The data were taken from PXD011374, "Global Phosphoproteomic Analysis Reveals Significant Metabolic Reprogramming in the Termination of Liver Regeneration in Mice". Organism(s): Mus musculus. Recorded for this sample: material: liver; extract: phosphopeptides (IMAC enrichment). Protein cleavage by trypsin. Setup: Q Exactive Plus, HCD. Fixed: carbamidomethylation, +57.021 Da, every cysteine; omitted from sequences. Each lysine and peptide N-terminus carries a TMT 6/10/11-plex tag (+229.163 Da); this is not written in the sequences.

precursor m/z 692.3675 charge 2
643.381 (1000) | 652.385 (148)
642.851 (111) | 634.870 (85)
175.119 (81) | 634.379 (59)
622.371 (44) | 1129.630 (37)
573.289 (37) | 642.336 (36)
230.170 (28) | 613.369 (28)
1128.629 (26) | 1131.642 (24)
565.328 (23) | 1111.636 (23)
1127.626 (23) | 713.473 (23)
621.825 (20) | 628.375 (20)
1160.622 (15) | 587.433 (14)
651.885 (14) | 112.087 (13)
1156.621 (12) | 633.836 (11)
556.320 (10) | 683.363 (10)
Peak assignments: 643.38 is parent-H3PO4++; 175.12 is y1; 573.29 is y5; 230.17 is intact tag; 1111.64 is b7-H3PO4; 713.47 is b3-H3PO4; 587.43 is b1; 112.09 is imm(R-NH3); 556.32 is b7-H3PO4++; 683.36 is parent-H2O++
Proposed peptides:
1. KGS(+79.97)GFGHR: high, 90%
PTMs: phosphorylation on S3
Molecular formula: C52[13C]8H97N16[15N]2O17P
Monoisotopic mass: 1382.7226 Da
Error: -1.5 ppm
Explained intensity: 63%
Cleavages seen: 3 of 7
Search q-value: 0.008
Protein match: Gap junction beta-1 protein (Gjb1, P28230)
Protein's organism: Mus musculus
Neutral mass: 1382.720 Da